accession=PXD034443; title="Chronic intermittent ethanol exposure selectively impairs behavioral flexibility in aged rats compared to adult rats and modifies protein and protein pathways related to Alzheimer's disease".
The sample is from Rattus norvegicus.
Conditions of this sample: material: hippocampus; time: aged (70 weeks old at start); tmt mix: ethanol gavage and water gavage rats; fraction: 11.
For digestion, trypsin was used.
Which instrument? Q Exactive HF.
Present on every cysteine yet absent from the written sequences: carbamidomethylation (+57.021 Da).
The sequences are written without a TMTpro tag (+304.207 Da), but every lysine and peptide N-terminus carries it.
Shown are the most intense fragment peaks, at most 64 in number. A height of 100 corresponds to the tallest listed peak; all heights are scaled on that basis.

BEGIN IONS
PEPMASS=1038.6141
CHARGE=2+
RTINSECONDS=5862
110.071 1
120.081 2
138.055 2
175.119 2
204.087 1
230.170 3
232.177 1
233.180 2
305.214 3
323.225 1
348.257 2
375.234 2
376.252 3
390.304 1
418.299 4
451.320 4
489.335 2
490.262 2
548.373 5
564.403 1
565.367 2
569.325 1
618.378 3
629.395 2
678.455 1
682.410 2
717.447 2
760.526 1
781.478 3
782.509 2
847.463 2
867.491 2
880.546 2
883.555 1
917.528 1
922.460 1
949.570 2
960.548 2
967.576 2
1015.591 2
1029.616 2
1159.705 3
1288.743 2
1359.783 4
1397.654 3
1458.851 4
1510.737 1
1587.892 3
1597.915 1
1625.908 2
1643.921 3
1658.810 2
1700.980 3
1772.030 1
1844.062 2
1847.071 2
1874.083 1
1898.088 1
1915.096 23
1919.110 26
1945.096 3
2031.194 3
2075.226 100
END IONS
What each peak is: none made
Proposed peptide: no confident match
Measured neutral mass: 2075.214 Da